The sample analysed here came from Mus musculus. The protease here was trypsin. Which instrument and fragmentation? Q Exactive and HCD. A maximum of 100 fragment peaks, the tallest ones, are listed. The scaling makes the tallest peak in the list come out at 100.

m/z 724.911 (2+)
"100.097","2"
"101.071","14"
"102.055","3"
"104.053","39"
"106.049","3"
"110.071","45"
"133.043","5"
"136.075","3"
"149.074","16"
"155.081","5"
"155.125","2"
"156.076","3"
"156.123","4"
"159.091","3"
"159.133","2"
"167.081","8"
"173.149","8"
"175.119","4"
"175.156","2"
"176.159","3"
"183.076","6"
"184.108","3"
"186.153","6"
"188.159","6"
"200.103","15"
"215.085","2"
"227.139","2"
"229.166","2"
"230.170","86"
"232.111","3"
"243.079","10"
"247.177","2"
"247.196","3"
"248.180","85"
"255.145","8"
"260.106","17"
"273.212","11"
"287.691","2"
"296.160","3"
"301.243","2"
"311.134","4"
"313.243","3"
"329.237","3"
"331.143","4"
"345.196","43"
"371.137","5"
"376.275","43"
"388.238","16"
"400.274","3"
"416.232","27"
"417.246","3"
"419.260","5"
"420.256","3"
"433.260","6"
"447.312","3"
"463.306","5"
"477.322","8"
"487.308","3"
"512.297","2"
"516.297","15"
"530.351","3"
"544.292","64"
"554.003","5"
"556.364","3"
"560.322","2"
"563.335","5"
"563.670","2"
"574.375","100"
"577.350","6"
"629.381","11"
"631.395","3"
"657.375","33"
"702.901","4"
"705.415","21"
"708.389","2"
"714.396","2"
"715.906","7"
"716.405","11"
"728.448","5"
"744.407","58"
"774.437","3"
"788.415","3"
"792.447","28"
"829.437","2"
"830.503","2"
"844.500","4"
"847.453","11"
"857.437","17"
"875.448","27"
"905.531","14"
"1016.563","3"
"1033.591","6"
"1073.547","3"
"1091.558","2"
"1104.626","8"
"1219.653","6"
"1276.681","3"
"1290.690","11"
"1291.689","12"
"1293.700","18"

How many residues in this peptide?
It has 9 residues.

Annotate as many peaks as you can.
- 376.275: y1
- 477.322: y2
- 574.375: y3
- 705.415: y4
- 792.447: y5
- 905.531: y6
- 1033.591: y7
- 1104.626: y8
- 345.196: b1
- 416.232: b2
- 544.292: b3
- 657.375: b4
- 744.407: b5
- 875.448: b6
- 1073.547: b8
- 556.364: y3-18
- 774.437: y5-18
- 1016.563: y7-17
- 857.437: b6-18
- 388.238: a2
- 516.297: a3
- 629.381: a4
- 847.453: a6
- 715.906: precursor-18^2
- 200.103: AQ internal
- 101.071: Imm-Q
- 104.053: Imm-M
- 230.170: cleaved tag
- 716.405: precursor-18^2 M+1

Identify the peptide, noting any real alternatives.
1. (tmt)-DAQLSMPTK(tmt), 99%

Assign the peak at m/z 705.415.
Assignment for m/z 705.415: y4, i.e. the last 4 residues (MPTK), charge 1+.

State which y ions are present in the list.
y1, y2, y3, y4, y5, y6, y7 and y8.

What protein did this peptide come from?
Collagen alpha-1(V) chain (Col5a1, O88207), residues 80 to 88.